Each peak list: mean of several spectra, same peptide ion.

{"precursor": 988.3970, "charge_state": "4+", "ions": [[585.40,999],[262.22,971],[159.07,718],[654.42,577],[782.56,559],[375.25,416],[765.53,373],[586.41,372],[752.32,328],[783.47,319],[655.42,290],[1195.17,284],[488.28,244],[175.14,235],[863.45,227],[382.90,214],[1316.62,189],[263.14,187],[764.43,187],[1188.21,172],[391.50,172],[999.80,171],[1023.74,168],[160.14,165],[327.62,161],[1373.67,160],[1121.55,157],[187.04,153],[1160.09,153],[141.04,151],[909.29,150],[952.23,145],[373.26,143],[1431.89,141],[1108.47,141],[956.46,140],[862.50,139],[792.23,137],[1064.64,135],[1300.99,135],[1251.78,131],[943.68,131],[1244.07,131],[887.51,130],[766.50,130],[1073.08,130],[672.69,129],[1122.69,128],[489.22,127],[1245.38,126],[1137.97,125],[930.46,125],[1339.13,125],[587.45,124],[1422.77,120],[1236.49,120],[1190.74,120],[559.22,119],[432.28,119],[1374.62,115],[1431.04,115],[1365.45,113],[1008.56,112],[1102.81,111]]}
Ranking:
#1 ADWDAESQREGEDYAS[Phospho]DHGGDDIEDNLQS[Phospho]PLISR, probability 0.70
#2 ADWDAES[Phospho]QREGEDYASDHGGDDIEDNLQS[Phospho]PLISR, probability 0.20
#3 ADWDAESQREGEDY[Phospho]ASDHGGDDIEDNLQS[Phospho]PLISR, probability 0.05
The site of the modification is ambiguous.
What each peak is for the leading candidate:
159.07 imm W
175.14 y1
187.04 b2
262.22 y2
373.26 b3
375.25 y3
488.28 y4 or b4
559.22 b5
585.40 y5
586.41 y5 13C
654.42 y6-H3PO4
655.42 y6-H3PO4 13C
752.32 y6
782.56 y7-H3PO4
783.47 y7-H3PO4 13C
862.50 b15^2+ or y7-H2O
863.45 y7-NH3
1195.17 b22-H3PO4^2+
1244.07 b22^2+
1245.38 b11
1251.78 b23-H3PO4^2+
1365.45 b24^2+
1373.67 b25-H3PO4^2+ or y24-NH3^2+
1422.77 b25^2+

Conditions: Taxon: Zea mays. The fragmentation method was HCD. Fragment tolerance: 0.5 m/z.